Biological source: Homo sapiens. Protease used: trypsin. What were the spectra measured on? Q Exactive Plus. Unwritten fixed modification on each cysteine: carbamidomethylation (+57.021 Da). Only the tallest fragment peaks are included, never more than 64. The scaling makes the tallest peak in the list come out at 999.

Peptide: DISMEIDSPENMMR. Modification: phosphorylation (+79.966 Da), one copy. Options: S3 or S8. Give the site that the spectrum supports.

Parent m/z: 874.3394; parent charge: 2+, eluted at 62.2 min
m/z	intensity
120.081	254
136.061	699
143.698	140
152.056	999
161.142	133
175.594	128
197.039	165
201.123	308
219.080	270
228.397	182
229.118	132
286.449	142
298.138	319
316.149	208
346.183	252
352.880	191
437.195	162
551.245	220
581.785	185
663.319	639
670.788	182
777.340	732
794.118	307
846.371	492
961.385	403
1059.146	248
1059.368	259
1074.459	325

Localized to S8: DISMEIDS[Phospho]PENMMR. Modification at S8 explains b3 at 316.149 and y8 at 1059.368; modification at S3 does not.

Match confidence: 99%
Fragment ions: 437.195 (y3) | 551.245 (y4) | 777.340 (y6) | 1059.368 (y8) | 229.118 (b2) | 316.149 (b3) | 846.371 (y7-H3PO4) | 961.385 (y8-H3PO4) | 1074.459 (y9-H3PO4) | 298.138 (b3-H2O) | 201.123 (a2) | 219.080 (int(SM))